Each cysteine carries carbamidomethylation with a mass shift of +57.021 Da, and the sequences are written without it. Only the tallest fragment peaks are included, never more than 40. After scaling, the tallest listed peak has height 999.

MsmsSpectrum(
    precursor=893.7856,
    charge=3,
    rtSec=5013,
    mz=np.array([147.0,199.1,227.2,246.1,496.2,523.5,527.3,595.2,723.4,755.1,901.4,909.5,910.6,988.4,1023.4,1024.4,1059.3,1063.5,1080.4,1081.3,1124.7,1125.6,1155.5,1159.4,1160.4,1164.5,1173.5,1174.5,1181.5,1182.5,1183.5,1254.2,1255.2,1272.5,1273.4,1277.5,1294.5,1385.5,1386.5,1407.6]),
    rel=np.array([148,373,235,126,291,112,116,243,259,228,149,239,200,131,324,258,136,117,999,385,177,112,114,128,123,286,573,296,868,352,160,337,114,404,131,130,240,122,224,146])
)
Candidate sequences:
#1 LIEGSISDNDEVLITGNGENLSYVK, 99%
Chemical formula: C115H187N29O44; Calculated monoisotopic mass: 2678.3287 Da; Intensity explained: 75%; Bond coverage: 12 of 24; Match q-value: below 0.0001; Protein: Chaperone protein ClpB (clpB, D6GPV1); Order not fixed by the main ion series: E3-E11, G18-E19, N20-L21, S22-Y23
Labelled peaks: 147.0 -> y1 +K | 246.1 -> y2 +V | 496.2 -> y4 +SY | 723.4 -> y6 +NL | 909.5 -> y8 +GE | 1023.4 -> y9 +N | 1080.4 -> y10 +G | 1181.5 -> y11 +T | 1294.5 -> y12 +I | 1407.6 -> y13 +L | 227.2 -> b2 +LI | 1173.5 -> b11 | 1272.5 -> b12 +V | 1385.5 -> b13 +L | 1063.5 -> y10-NH3 | 1164.5 -> y11-NH3 | 595.2 -> b6-H2O | 199.1 -> a2 | 901.4 -> a9 | 1024.4 -> y9 13C | 1081.3 -> y10 13C | 1174.5 -> b11 13C | 1182.5 -> y11 13C | 1273.4 -> b12 13C

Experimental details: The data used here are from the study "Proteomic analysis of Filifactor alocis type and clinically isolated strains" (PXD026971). Species sampled: Filifactor alocis. Conditions of this sample: material: cells; medium: fastidious anaerobe agar; time: 3 days; extract: tryptic digest (PreOmics iST). Enzyme used for proteolysis: trypsin. MS instrument: Orbitrap Fusion | fragmentation: HCD. Low-resolution MS/MS; allow 0.5 m/z on fragment masses.